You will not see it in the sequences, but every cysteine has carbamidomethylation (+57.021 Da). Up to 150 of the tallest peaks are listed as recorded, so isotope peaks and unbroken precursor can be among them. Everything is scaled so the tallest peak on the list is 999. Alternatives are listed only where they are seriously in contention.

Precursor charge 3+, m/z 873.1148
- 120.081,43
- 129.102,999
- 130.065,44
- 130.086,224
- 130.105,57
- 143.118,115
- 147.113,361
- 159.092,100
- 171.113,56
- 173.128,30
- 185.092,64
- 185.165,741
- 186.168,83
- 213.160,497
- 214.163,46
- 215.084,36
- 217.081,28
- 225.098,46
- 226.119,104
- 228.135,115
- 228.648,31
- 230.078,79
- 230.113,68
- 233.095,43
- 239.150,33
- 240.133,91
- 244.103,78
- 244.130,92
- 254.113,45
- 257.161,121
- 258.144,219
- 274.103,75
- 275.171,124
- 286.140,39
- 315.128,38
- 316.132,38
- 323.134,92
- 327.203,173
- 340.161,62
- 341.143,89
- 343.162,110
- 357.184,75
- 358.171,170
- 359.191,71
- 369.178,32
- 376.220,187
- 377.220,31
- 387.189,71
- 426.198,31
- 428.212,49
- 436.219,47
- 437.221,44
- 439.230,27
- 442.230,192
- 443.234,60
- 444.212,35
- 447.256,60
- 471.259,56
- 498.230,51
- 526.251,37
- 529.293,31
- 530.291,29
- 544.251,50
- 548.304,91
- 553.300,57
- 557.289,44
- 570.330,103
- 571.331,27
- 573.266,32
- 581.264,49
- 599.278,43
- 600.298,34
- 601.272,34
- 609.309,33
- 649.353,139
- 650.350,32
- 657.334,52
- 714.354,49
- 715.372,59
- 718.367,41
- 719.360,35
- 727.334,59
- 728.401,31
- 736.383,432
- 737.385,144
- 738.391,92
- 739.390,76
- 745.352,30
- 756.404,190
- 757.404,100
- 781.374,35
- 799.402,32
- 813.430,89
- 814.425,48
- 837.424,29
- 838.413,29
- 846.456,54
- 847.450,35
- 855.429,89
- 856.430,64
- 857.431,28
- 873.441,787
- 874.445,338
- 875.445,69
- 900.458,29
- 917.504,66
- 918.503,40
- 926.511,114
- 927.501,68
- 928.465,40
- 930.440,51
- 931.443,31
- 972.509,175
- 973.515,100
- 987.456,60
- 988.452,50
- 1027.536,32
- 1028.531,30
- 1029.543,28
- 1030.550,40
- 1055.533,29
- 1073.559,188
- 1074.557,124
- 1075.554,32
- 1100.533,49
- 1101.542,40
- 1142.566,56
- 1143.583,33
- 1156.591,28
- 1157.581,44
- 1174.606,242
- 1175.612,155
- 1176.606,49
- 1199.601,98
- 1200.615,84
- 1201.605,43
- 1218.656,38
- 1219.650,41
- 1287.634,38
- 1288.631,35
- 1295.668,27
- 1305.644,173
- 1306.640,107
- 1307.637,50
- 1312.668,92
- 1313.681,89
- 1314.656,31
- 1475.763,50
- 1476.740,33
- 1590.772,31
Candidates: {"VLNDKWGITDGLMTTVHSTTATQK": "secure"}
Monoisotopic mass: 2616.3218 Da
Mass error: +0.3 ppm
Explained intensity: 68%
Bonds covered: 21 of 23
Neutral mass: 2616.323 Da
Order taken from the database: V1-L2, V16-H17
Fragment assignments: 129.102 (y(1)-H2O) | 130.086 (y(1)-NH3) | 130.105 (y(1)-H2O M+1) | 143.118 (GI-CO internal) | 147.113 (y(1)) | 159.092 (imm W) | 171.113 (GI internal) | 185.165 (a(2)) | 186.168 (a(2) M+1) | 213.160 (b(2)) | 214.163 (b(2) M+1) | 215.084 (MT-H2O internal) | 217.081 (TD internal) | 225.098 (HS internal) | 228.135 (LN internal) | 230.078 (ND internal) | 230.113 (TQ internal) | 233.095 (MT internal) | 244.130 (DK internal) | 257.161 (y(2)-H2O) | 258.144 (y(2)-NH3) | 274.103 (TDG internal) | 275.171 (y(2)) | 286.140 (DGL internal) | 327.203 (b(3)) | 343.162 (LND internal) | 358.171 (NDK internal) | 359.191 (y(3)-NH3) | 376.220 (y(3)) | 377.220 (y(3) M+1) | 387.189 (GITD internal) | 439.230 (TTVH internal) | 442.230 (b(4)) | 443.234 (b(4) M+1) | 447.256 (y(4)) | 471.259 (LNDK internal) | 544.251 (NDKW internal) | 548.304 (y(5)) | 553.300 (b(5)-NH3) | 570.330 (b(5)) | 571.331 (b(5) M+1) | 600.298 (b(11)++) | 649.353 (y(6)) | 650.350 (y(6) M+1) | 718.367 (y(7)-H2O) | 719.360 (y(7)-NH3) | 736.383 (y(7)) | 737.385 (y(7) M+1) | 738.391 (y(7) M+2) | 739.390 (y(7) M+3) | 756.404 (b(6)) | 757.404 (b(6) M+1) | 813.430 (b(7)) | 855.429 (y(8)-H2O) | 856.430 (y(8)-H2O M+1) | 857.431 (y(8)-H2O M+2) | 926.511 (b(8)) | 972.509 (y(9)) | 973.515 (y(9) M+1) | 1073.559 (y(10)) | 1074.557 (y(10) M+1) | 1075.554 (y(10) M+2) | 1156.591 (y(11)-H2O) | 1157.581 (y(11)-NH3) | 1174.606 (y(11)) | 1175.612 (y(11) M+1) | 1176.606 (y(11) M+2) | 1199.601 (b(11)) | 1200.615 (b(11) M+1) | 1287.634 (y(12)-H2O) | 1288.631 (y(12)-H2O M+1) | 1295.668 (b(12)-NH3) | 1305.644 (y(12)) | 1306.640 (y(12) M+1) | 1307.637 (y(12) M+2) | 1475.763 (y(14)) | 1590.772 (y(15))

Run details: The sample was digested using trypsin. The instrument was Q Exactive HF, and the fragmentation method was HCD.